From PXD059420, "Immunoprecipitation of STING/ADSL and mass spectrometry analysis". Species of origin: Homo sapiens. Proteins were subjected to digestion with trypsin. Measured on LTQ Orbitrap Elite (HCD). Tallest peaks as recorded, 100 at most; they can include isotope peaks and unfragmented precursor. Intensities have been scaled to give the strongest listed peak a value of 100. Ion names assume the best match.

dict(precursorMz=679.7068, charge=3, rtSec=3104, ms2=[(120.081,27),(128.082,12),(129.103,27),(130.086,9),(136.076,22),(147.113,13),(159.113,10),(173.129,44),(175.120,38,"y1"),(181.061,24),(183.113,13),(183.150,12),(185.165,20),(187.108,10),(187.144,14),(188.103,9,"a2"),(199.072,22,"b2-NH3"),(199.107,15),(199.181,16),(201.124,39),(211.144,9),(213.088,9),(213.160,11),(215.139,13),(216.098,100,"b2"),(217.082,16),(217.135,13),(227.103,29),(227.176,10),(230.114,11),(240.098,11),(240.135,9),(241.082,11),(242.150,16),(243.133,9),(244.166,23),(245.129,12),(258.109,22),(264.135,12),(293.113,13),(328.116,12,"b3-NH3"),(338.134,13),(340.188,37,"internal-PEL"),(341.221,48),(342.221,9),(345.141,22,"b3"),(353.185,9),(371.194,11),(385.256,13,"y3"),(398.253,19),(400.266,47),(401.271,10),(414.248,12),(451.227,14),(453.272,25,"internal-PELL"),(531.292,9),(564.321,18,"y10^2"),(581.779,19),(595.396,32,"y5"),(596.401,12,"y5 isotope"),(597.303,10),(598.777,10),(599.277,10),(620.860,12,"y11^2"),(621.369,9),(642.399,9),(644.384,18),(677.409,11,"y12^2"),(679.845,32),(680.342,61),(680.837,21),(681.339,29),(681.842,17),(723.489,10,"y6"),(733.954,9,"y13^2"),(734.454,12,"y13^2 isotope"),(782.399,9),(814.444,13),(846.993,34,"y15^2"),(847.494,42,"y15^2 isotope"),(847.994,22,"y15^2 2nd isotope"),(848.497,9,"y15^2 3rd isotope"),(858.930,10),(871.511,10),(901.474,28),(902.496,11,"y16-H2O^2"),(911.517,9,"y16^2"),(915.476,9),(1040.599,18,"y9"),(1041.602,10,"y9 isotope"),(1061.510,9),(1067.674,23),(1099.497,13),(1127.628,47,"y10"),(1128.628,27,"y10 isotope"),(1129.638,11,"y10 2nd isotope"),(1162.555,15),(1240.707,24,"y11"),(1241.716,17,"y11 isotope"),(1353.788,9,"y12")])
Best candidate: SQEPELLISGMEKPLPLR
Match probability: 99%
Formula: C90H153N23O28S; Taxon: Homo sapiens; Peptide ends: one end was not made by the enzyme; Residues whose order the peaks leave open: S1-Q2, P4-E5, G10-E12, P14-L15, P16-L17